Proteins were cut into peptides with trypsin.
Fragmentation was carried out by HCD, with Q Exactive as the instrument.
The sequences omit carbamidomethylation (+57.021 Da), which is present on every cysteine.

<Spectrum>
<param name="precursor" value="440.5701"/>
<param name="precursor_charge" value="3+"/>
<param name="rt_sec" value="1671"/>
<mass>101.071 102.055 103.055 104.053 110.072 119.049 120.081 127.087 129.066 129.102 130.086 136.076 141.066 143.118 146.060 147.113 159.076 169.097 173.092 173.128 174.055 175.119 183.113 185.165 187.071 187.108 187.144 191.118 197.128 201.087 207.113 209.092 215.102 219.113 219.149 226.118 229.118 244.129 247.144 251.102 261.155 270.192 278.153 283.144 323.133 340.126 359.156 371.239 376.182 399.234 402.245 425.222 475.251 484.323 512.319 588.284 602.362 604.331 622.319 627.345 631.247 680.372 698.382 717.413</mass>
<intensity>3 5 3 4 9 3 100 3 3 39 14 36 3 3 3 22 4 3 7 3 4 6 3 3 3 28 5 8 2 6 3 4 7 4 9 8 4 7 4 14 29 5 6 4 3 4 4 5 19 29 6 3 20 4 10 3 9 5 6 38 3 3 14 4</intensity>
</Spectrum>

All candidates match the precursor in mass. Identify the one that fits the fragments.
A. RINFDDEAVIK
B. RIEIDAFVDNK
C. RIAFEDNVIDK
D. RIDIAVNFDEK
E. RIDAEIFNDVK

It is B, RIEIDAFVDNK. Matched b and y ions: 2 for A, 10 for B, 2 for C, 3 for D and 5 for E.

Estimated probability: 99%
Annotation:
102.06  immonium E
120.08  immonium F
127.09  b2-NH3^2
129.10  y1-H2O
130.09  y1-NH3
147.11  y1
159.08  int DA-CO
187.07  int DA
187.11  int VD-CO
191.12  b3-H2O^2
215.10  int VD
219.11  int AF
219.15  int FV-CO
229.12  int ID
244.13  y2-NH3
247.14  int FV
261.16  y2
270.19  b2
359.16  y3-NH3
371.24  a3
376.18  y3
399.23  b3
475.25  y4
484.32  a4
512.32  b4
622.32  y5
627.35  b5
680.37  b6-H2O
698.38  b6
Looks chimeric with: DSHYQVYFMK [z=3] - y2 278.15, b3 340.13, y3 425.22, y4 588.28, b5 631.25